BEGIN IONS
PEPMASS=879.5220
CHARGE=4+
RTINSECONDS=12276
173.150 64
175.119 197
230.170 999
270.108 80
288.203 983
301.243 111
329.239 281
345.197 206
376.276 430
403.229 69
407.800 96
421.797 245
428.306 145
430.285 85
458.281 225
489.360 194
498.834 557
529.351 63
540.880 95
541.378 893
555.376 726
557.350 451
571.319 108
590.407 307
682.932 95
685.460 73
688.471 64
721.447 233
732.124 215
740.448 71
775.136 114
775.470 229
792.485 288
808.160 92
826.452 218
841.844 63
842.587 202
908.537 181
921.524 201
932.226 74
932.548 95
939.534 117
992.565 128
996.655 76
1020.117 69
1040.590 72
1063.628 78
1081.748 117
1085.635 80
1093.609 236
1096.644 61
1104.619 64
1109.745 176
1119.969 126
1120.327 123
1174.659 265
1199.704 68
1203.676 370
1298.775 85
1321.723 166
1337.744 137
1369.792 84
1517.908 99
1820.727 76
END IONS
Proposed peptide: (+229.16)-VVGK(+229.16)PGIPTGPIK(+229.16)FDEVTAEAMTLK(+229.16)
Match probability: 99%
Chemical formula: C150[13C]16H276N32[15N]4O43S
Calculated mass: 3514.0656 Da
Protein match: Titin (Ttn, A2ASS6)
Location: 21861-21885
Protein's organism: Mus musculus
Precursor neutral mass: 3514.059 Da
Residues whose order the peaks leave open: G3-K4, P5-G6, P8-T9, P11-D15
Explained peaks: intact tag 230.17, a1 301.24, b1 329.24, y1 376.28, b4++ 421.80, b2 428.31, y2 489.36, b6++ 498.83, b7++ 555.38, y3 590.41, b10++ 682.93, y4 721.45, b15+++ 732.12, b16+++ 775.14, b16+++ 13C 775.47, y5 792.49, b17+++ 808.16, b18+++ 841.84, b4 842.59, b20+++ 908.54, y6 921.52, y7 992.57, b6 996.66, a7 1081.75, y8 1093.61, y16++ 1104.62, b7 1109.75, y18++ 1203.68, y10 1321.72
Likely interfering peptide: (+229.16)-DIVPGDIVEVAVGDK(+229.16)VPADIR/3 at m/z 879.17, with y1 175.12, y2 288.20, y3 403.23, b2 458.28, b3 557.35, y5 571.32, b6 826.45, b7 939.53, y9 1199.70, y10 1298.78, b11 1337.74, y11 1369.79

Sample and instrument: The sample material stems from Mus musculus. Sample conditions: strain: C57BL/6 background; material: tibialis anterior muscle; health: mixed: healthy and Duchenne muscular dystrophy models; time: 16 weeks of age; multiplexed genotypes: wild type, mdx, mdx52 (3 mice each). The proteins were cleaved with trypsin. The measurements used Q Exactive as the mass spectrometer and HCD for fragmentation.